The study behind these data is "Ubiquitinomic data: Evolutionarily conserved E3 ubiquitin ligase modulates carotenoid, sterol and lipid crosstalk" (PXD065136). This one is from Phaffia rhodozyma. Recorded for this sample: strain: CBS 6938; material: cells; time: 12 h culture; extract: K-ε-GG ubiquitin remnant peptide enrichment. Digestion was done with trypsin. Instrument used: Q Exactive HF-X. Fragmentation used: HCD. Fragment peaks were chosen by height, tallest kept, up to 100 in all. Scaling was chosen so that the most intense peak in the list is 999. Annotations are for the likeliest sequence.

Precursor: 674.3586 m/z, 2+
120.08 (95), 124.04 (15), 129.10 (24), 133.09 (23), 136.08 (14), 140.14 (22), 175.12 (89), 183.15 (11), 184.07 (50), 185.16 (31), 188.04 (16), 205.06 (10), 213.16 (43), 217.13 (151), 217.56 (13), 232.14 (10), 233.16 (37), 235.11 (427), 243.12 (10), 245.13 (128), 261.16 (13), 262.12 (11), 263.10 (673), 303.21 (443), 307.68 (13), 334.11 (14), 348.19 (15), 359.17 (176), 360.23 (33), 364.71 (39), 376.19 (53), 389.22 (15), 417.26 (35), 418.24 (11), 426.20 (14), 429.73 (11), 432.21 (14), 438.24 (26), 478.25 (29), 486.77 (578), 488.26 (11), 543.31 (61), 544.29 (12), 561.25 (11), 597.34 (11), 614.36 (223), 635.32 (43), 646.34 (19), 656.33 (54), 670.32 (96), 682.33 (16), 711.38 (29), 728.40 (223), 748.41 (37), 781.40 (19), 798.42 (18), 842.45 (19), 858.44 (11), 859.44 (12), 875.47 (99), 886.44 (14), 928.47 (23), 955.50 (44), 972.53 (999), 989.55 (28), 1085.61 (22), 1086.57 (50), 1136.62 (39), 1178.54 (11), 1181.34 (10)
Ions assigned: y1 +R = 175.12 | y2 +K = 303.21 | y3 +D = 418.24 | y5 +PV = 614.36 | y5 2+ = 307.68 | y6 +N = 728.40 | y6 2+ = 364.71 | y7 +F = 875.47 | y7 2+ = 438.24 | y8 +P = 972.53 | y8 2+ = 486.77 | y9 +I = 1085.61 | y9 2+ = 543.31 | b2 +DF = 263.10 | b3 +I = 376.19 | y5-NH3 = 597.34 | y6-NH3 = 711.38 | y7-NH3 = 858.44 | y7-NH3 2+ = 429.73 | y8-NH3 = 955.50 | y8-NH3 2+ = 478.25 | a2 = 235.11 | a3 = 348.19 | PF-CO internal = 217.13 | FI-CO internal = 233.16 | PF internal = 245.13 | FI internal = 261.16 | FN internal = 262.12 | PFN internal = 359.17 | NPVD internal = 426.20 | PFNPVD internal = 670.32 | F immonium = 120.08 | y7-NH3 M+1 = 859.44
Leading candidate: DFIPFNPVDKR [0.99]
Modified residues: none; Theoretical neutral mass: 1346.6983 Da; Explained intensity: 85%; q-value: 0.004; Observed mass: 1346.703 Da